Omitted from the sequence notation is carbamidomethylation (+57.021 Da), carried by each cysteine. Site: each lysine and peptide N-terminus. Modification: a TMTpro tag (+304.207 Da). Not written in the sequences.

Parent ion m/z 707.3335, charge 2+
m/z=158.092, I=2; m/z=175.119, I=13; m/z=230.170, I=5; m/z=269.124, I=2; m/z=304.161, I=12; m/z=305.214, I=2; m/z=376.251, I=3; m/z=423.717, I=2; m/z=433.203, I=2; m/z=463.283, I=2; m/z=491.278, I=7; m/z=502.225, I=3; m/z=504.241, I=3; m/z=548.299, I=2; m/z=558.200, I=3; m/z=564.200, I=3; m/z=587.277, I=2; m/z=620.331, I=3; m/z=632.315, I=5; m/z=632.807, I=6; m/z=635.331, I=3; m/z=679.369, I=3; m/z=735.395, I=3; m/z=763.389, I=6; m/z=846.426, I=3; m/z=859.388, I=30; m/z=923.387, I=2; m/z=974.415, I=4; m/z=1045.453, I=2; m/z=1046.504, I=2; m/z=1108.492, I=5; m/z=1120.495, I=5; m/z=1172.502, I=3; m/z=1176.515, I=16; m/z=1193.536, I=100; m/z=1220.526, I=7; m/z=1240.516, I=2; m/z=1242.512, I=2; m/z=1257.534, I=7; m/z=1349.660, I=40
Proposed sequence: ADGSQM[Oxidation]AEER - firm
Monoisotopic mass: 1412.6526 Da
Precursor error: -0.1 ppm
Explained intensity: 32%
Organism: Mus musculus
Observed mass: 1412.652 Da
Order taken from the database: none
Identified fragments: 158.09 = y1-NH3+, 175.12 = y1+, 304.16 = y2+, 305.21 = cleaved tag, 376.25 = b1+, 433.20 = y3+, 463.28 = a2+, 491.28 = b2+, 504.24 = y4+, 548.30 = b3+, 587.28 = y5-CH4SO+, 635.33 = b4+, 735.40 = a5+, 763.39 = b5+, 846.43 = b6-CH4SO+, 859.39 = y8-CH4SO+, 923.39 = y8+, 974.42 = y9-CH4SO+, 1046.50 = b8-CH4SO+

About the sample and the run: The sample was prepared from Mus musculus. Sample details: material: chondrocytes; extract: total protein (unenriched); fraction: 04. Enzymatic digestion was performed using trypsin. The instrument in this experiment was Orbitrap Fusion Lumos.